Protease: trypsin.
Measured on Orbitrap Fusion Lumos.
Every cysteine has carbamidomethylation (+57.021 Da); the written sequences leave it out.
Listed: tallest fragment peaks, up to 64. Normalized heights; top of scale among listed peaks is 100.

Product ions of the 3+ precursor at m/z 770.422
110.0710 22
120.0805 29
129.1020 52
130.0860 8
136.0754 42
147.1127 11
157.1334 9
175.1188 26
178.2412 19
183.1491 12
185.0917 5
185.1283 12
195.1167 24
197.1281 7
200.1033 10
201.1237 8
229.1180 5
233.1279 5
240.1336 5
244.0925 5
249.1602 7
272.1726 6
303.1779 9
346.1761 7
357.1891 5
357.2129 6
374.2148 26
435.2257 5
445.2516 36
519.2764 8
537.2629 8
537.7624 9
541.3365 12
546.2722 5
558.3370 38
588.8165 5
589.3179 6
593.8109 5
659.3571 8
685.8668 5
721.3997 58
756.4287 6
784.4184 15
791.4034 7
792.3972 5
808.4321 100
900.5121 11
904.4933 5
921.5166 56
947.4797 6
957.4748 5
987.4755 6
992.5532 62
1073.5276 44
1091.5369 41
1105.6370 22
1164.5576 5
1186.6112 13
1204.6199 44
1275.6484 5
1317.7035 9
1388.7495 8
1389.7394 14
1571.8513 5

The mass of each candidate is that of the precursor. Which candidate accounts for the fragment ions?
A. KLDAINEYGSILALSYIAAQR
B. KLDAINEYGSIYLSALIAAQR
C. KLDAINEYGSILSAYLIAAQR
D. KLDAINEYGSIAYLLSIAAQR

A, i.e. KLDAINEYGSILALSYIAAQR. Compare the matched b and y ions: 20 for A, 13 for B, 16 for C and 14 for D.

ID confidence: 99%
Labelled peaks:
808.4321  y7
992.5532  y9
721.3997  y6
921.5166  y8
1073.5276  b10-H2O
1204.6199  b11
136.0754  immonium Y
1091.5369  b10
558.3370  y5
445.2516  y4
175.1188  y1
374.2148  y3
1105.6370  y10
784.4184  b7
1186.6112  b11-H2O
541.3365  b5
185.1283  int(AI)
200.1033  int(AQ)
1317.7035  b12
303.1779  y2
157.1334  int(AI-CO)
537.7624  b10-NH3²⁺
201.1237  int(SI)
659.3571  b12²⁺
1388.7495  b13
537.2629  b10-H2O²⁺
791.4034  y7-NH3
357.2129  b3
987.4755  b9-NH3
947.4797  b8
756.4287  a7
244.0925  int(NE)
904.4933  y8-NH3
546.2722  b10²⁺
593.8109  b11-H2O²⁺
357.1891  y3-NH3
229.1180  int(LD)
435.2257  int(ALSY)
685.8668  b13-H2O²⁺